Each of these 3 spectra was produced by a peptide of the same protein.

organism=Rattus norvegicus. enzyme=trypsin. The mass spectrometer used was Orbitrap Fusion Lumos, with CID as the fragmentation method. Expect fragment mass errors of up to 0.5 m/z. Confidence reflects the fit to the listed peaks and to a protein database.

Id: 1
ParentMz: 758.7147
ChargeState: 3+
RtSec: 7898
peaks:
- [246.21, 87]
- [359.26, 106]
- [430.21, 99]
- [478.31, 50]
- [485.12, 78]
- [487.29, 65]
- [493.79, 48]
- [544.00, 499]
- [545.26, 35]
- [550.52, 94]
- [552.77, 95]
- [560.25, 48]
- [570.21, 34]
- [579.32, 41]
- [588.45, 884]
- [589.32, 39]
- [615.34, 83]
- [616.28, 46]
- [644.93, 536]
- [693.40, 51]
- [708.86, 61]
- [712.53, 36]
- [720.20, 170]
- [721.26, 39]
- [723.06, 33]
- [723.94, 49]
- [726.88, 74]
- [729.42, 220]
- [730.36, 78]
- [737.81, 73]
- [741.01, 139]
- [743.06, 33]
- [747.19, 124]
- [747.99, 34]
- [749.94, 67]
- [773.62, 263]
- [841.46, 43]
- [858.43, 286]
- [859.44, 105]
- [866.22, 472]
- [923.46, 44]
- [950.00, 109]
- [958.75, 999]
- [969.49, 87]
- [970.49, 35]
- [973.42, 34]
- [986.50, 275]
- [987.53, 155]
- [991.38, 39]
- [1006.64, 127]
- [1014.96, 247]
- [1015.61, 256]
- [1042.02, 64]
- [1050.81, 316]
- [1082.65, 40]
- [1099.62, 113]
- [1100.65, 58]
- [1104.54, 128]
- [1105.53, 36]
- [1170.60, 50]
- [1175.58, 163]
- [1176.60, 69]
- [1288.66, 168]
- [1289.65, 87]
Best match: [TMT6plex]-SDQC[Carbamidomethyl]PSSLAIQENANALAR
Confidence in the match: 0.99
Peak labels: b16(2+) 958.75, b9(2+) 588.45, b10(2+) 644.93, b14(2+) 866.22, b18(2+) 1050.81, y8 858.43, y9 986.50, b12(2+) 773.62, b17(2+) 1014.96, y7 729.42, b10 1288.66, b9 1175.58, y9 iso1 987.53, b8 1104.54, y10 1099.62, y3 359.26, y8 iso1 859.44, y4 430.21, b8(2+) 552.77, y10(2+) 550.52, b10 iso1 1289.65, y9-17 969.49, y2 246.21, y6 615.34, y7 iso1 730.36, b9 iso1 1176.60, b11(2+) 708.86, y10 iso1 1100.65, y11 1170.60, y9(2+) 493.79, b3 560.25, y8-17 841.46, b9-18(2+) 579.32, b7 991.38, b8 iso1 1105.53, b7-18 973.42

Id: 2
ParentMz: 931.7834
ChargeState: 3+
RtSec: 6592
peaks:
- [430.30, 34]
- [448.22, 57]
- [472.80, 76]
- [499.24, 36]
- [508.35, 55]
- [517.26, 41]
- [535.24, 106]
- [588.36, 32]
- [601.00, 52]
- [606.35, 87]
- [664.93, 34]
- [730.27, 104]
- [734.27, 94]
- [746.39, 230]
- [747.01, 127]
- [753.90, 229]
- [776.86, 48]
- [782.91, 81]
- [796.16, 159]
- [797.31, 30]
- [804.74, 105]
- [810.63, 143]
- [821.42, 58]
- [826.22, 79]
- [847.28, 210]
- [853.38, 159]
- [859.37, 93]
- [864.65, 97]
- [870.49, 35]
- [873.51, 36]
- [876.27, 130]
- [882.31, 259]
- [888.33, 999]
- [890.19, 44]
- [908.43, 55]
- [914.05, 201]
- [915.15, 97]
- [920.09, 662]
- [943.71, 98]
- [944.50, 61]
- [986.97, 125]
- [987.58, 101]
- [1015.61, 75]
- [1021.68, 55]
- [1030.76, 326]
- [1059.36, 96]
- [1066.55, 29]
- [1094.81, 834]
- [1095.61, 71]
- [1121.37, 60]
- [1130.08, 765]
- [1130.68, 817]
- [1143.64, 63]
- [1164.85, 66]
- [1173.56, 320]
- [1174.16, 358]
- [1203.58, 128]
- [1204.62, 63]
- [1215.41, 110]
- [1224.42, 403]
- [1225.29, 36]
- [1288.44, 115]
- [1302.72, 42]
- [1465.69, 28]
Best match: [TMT6plex]-AVANC[Carbamidomethyl]QAAQGQYVHTGSSGAASTQSL
Confidence in the match: 0.99
Peak labels: b20(2+) 1094.81, b21(2+) 1130.08, b23(2+) 1224.42, b18(2+) 1030.76, b22(2+) 1173.56, b12(2+) 746.39, b13(2+) 796.16, y13 1203.58, b17(2+) 986.97, b24(2+) 1288.44, y5 535.24, b16(2+) 943.71, b14(2+) 864.65, b19(2+) 1059.36, y8 734.27, y6 606.35, y17(2+) 826.22, b8 1015.61, b9 1143.64, y13 iso1 1204.62, y9 821.42, y4 448.22, b18-18(2+) 1021.68, y10 908.43, y14 1302.72, y5-18 517.26, b6 873.51, y4-18 430.30, y6-18 588.36, y12 1066.55, y15 1465.69

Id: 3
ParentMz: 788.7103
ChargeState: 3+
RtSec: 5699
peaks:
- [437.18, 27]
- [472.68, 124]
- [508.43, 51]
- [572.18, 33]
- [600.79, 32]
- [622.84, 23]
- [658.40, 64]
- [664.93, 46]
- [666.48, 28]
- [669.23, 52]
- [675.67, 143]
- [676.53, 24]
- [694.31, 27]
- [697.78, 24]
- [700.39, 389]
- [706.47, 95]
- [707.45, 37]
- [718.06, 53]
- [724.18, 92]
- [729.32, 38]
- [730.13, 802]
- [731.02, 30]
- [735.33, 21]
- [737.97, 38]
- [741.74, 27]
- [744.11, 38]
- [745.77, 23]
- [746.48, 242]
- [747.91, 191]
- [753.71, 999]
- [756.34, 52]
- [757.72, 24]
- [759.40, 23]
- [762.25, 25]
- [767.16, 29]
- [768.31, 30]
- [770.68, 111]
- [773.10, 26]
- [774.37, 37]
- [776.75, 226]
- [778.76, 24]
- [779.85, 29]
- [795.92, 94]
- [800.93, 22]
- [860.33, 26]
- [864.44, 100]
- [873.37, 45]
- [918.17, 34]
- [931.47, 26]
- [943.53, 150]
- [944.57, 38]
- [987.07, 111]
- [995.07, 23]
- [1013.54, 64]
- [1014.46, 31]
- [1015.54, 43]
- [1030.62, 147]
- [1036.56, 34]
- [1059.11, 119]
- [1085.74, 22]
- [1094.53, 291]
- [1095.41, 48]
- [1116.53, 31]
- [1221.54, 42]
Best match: [TMT6plex]-AVANC[Carbamidomethyl]QAAQGQYVHTGSSGAAS
Confidence in the match: 0.99
Peak labels: b20(2+) 1094.53, y16(2+) or b12(2+) 746.48, b16(2+) 943.53, b18(2+) 1030.62, y14(2+) 675.67, b7(2+) 472.68, b19(2+) 1059.11, b17(2+) 987.07, b14(2+) 864.44, b13(2+) 795.92, y9-18 756.34, b8 1015.54, y13 1221.54, y9 774.37, y11 1036.56

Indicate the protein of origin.
Fructose-bisphosphate aldolase B (Aldob, P00884).

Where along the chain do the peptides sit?
SDQCPSSLAIQENANALAR (155-173), AVANCQAAQGQYVHTGSSGAAS (332-353), AVANCQAAQGQYVHTGSSGAASTQSL (332-357).

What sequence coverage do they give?
12% (45 of 364 residues).